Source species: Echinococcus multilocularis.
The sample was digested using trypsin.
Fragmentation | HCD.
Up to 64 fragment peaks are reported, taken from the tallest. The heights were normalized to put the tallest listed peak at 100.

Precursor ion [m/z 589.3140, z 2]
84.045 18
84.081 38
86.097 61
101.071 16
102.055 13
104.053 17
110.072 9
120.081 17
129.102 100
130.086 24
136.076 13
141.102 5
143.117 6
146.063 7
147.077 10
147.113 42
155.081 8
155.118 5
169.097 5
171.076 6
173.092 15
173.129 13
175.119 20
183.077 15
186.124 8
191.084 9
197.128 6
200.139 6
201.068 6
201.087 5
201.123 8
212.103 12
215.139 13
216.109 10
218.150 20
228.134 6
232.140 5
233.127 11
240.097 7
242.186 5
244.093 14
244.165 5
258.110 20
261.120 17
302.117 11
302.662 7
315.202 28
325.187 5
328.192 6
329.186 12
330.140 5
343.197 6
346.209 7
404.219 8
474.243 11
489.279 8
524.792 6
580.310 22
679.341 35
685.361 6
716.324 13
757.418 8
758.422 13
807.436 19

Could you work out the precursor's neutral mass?
A neutral mass of 1176.613 Da follows from (m/z − 1.00728) × 2.

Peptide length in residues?
The peptide is 11 residues long.

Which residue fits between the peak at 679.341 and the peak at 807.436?
Here the gap is 128.095, a match for lysine (K) with its residue mass of 128.095.

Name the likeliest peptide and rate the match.
- EAGLKGFEQAK (secure)

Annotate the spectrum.
y1-H2O at 129.102, immonium L/I at 86.097, y1 at 147.113, immonium K-NH3 at 84.081, y6 at 679.341, y1-NH3 at 130.086, p-H2O++ at 580.310, y2 at 218.150, b3 at 258.110, y7 at 807.436, immonium E-H2O at 84.045, immonium F at 120.081, immonium Q at 101.071, a2 at 173.092, b2-H2O at 183.077, a1 at 102.055, y3-NH3 at 329.186, internal KG at 186.124, y7++ at 404.219, y2-NH3 at 201.123, y9++ at 489.279, b3-H2O at 240.097, y3 at 346.209, y10++ at 524.792, b7-H2O at 685.361, y2-H2O at 200.139, b2 at 201.087, internal LK at 242.186

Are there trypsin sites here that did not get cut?
Missed cleavages: 1; C-terminal to K5.

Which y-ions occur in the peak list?
y1, y2, y3, y6, y7, y9 and y10.